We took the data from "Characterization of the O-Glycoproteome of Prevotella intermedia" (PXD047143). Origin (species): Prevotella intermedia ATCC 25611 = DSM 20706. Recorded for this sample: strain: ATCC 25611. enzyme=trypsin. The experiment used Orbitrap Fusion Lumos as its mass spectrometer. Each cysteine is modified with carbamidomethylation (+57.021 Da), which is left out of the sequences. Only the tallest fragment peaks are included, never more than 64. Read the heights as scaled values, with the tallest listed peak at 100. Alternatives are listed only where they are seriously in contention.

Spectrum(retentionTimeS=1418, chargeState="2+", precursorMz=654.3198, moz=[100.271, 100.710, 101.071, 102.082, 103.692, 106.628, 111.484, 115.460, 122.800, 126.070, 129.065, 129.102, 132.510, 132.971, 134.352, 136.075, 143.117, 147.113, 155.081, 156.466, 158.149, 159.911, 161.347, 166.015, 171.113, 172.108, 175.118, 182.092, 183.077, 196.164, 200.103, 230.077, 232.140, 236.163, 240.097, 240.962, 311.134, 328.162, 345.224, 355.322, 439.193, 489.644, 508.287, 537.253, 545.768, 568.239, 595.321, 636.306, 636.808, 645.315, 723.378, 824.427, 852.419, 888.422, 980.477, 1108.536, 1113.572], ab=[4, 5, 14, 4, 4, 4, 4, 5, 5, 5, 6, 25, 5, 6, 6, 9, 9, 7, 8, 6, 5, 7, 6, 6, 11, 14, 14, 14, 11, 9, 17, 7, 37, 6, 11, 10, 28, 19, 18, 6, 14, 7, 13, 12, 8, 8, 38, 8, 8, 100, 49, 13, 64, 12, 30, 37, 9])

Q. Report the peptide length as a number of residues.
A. 11 amino acid residues.

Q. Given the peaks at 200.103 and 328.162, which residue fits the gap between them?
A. The separation is 128.059, consistent with glutamine (Q) at residue mass 128.059.

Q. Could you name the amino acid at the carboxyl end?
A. Arginine, written R.

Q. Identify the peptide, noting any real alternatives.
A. QAQQEQSYIGR (0.99)

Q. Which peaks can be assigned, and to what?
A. 175.118 is y1; 232.140 is y2; 345.224 is y3; 508.287 is y4; 595.321 is y5; 723.378 is y6; 852.419 is y7; 980.477 is y8; 1108.536 is y9; 200.103 is b2; 328.162 is b3; 545.768 is y9-H2O++; 182.092 is b2-H2O; 183.077 is b2-NH3; 311.134 is b3-NH3; 439.193 is b4-NH3; 568.239 is b5-NH3; 101.071 is a1; 172.108 is a2; 645.315 is precursor-H2O++; 143.117 is int(IG-CO); 171.113 is int(IG); 136.075 is immonium Y

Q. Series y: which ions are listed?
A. y1, y2, y3, y4, y5, y6, y7, y8 and y9.